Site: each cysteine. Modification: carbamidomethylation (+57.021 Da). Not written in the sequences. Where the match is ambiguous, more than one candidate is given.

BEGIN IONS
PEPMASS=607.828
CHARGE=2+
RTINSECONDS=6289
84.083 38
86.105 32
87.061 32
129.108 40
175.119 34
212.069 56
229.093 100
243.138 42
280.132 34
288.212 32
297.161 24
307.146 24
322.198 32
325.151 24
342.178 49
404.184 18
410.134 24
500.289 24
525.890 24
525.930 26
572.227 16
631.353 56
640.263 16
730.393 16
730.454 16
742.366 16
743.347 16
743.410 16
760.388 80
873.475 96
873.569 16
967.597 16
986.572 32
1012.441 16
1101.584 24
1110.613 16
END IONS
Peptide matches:
  NNLLENTQIR (99%)
Theoretical neutral mass: 1213.6415 Da
Matched intensity: 47%
Backbone bonds with an ion: 5 of 9
Observed mass: 1213.641 Da
Residues the ladder does not order: N6-I9
Matched peaks: {"y(1)": 175.119, "b(2)-NH3": 212.069, "b(2)": 229.093, "b(3)-NH3": 325.151, "b(3)": 342.178, "y(4)-NH3": 500.289, "y(5)": 631.353, "y(6)": 760.388, "y(7)": 873.475, "y(8)": 986.572}

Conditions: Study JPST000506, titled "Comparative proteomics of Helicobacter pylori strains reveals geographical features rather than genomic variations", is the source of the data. Conditions of this sample: organism: Helicobacter pylori. Digestion of the proteins employed trypsin.